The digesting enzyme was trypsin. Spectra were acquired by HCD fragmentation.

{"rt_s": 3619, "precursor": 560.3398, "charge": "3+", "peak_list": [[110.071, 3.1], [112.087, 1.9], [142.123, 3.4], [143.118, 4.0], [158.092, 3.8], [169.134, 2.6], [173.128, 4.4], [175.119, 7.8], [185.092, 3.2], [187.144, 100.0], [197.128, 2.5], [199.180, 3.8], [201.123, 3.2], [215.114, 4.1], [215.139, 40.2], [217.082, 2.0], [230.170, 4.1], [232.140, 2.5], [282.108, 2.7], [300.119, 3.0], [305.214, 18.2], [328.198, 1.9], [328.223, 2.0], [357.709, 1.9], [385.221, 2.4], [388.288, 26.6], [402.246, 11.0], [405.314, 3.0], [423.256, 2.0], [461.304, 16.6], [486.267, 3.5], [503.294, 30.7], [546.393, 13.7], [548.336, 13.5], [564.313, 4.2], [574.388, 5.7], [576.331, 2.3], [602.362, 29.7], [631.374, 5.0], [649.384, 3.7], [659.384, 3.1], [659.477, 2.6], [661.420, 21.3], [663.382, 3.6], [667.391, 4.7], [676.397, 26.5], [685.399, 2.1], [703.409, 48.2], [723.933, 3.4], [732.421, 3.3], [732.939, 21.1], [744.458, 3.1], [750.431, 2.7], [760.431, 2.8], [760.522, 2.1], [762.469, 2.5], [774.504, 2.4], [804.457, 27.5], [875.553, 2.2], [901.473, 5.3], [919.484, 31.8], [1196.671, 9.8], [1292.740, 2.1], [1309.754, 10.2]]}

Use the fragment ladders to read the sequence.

The precursor ion (m/z 560.3398, charge 3+) has a neutral mass of 1677.998 Da.

y ions: C-terminus first, starting mass water plus a proton (19.018):
y1 175.119: +156.101 = R
y2 232.140: +57.021 = G
y4 402.246: +170.106 = a gap that could be A + V, or G + L/I
y5 503.294: +101.048 = T
y6 602.362: +99.068 = V
y7 703.409: +101.047 = T
y8 804.457: +101.048 = T
y9 919.484: +115.027 = D
From: last y ion; to: whole peptide (MH+); difference: 759.52 = a stretch of undetermined residues

b series, N-terminal residue first, counted from a proton (1.007):
b2 215.139: +214.132 = a gap that could be L/I + T
b3 328.223: +113.084 = L/I
b4 760.522: +432.299 = K(+304.21)
b5 875.553: +115.031 = D

Sequence with mass gaps: (214.132 Da)LK[+304.2071]DTTVT(170.106 Da)GR. L stands for leucine or isoleucine, which have the same mass.

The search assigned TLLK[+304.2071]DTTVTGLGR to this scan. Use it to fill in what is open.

- TL: calculated 214.132, observed 214.132
- GL: calculated 170.106, observed 170.106
Total: 1677.995 Da calculated, 1677.998 Da from the precursor.

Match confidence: 99%
Ions assigned: immonium R-NH3 = 112.087 | y1-NH3 = 158.092 | int(TV-CO) = 173.128 | y1 = 175.119 | a2 = 187.144 | b2-H2O = 197.128 | int(TV) = 201.123 | y2-NH3 = 215.114 | b2 = 215.139 | int(DT) = 217.082 | y2 = 232.140 | tag ion = 305.214 | y3-NH3 = 328.198 | b3 = 328.223 | y4-NH3 = 385.221 | y4 = 402.246 | y5-NH3 = 486.267 | y5 = 503.294 | int(LK[+304.2071]) = 546.393 | int(K[+304.2071]D) = 548.336 | y6 = 602.362 | int(K[+304.2071]DT-H2O) = 631.374 | int(K[+304.2071]DT) = 649.384 | b10-NH3^2 = 659.384 | int(LLK[+304.2071]) = 659.477 | int(LK[+304.2071]D) = 661.420 | y10-H2O^2 = 667.391 | y10^2 = 676.397 | y7-H2O = 685.399 | y7 = 703.409 | y11-H2O^2 = 723.933 | y11^2 = 732.939 | int(K[+304.2071]DTT) = 750.431 | b4 = 760.522 | int(LK[+304.2071]DT) = 762.469 | int(LLK[+304.2071]D) = 774.504 | y8 = 804.457 | b5 = 875.553 | y9-H2O = 901.473 | y9 = 919.484